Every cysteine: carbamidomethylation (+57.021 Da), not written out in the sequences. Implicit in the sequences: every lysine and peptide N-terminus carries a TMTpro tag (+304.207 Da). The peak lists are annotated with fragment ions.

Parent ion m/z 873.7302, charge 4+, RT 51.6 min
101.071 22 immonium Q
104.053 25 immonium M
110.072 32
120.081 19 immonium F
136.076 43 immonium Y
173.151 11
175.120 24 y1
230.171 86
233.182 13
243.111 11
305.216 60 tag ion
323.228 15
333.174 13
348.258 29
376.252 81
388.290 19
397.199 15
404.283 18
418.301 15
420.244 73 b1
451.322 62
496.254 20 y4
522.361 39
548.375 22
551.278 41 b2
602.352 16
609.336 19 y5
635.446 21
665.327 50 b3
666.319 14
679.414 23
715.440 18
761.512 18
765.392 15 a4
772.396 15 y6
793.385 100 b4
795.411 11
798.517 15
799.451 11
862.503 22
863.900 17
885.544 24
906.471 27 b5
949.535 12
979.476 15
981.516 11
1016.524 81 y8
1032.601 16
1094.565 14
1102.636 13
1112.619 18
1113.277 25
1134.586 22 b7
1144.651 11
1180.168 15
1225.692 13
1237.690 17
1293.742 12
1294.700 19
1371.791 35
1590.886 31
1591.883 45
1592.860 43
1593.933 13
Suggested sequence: DMNQILDAYENKKPFYLYTGR, confident
Modified residues: only the fixed ones
Precursor error: +5.0 ppm
Explained intensity: 38%
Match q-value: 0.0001
Source protein: Tryptophan--tRNA ligase, cytoplasmic (Wars1, P32921)
Species: Mus musculus
Precursor neutral mass: 3490.892 Da

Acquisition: Organism(s): Mus musculus. Conditions of this sample: material: medial prefrontal cortex. The proteins were cleaved with trypsin. Measured on Orbitrap Fusion Lumos.